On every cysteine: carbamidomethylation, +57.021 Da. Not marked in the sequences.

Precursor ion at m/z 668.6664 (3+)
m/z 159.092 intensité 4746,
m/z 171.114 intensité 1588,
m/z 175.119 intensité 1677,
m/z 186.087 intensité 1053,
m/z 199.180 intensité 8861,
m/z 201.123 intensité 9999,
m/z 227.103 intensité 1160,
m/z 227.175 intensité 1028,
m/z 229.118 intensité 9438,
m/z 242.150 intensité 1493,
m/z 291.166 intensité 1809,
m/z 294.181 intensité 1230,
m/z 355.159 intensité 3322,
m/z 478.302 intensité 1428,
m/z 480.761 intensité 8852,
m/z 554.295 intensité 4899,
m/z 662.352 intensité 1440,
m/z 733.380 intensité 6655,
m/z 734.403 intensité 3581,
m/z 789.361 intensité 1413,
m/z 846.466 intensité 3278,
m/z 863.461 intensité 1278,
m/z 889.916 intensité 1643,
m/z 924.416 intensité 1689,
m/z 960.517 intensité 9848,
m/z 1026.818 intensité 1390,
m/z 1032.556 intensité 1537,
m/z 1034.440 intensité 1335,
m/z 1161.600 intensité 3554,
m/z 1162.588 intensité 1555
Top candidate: LIGCDNAVEWIASGKENK - 0.90
Calculated monoisotopic mass: 2002.9782 Da; Error: -0.4 ppm; Bonds covered: 6 of 17; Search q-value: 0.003
Annotated peaks: a2 199.180; y7 733.380; W immonium 159.092; y10 1161.600; y8 846.466; y9 1032.556; y6 662.352; b2 227.175

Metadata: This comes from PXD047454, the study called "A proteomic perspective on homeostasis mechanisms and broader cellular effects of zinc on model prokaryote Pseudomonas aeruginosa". The sample was taken from Pseudomonas aeruginosa PAO1. Experimental condition: material: cells; medium: M9 minimal medium; time: 16 h (mid-log phase). Proteolysis was carried out with trypsin. The peptides were measured on Q Exactive.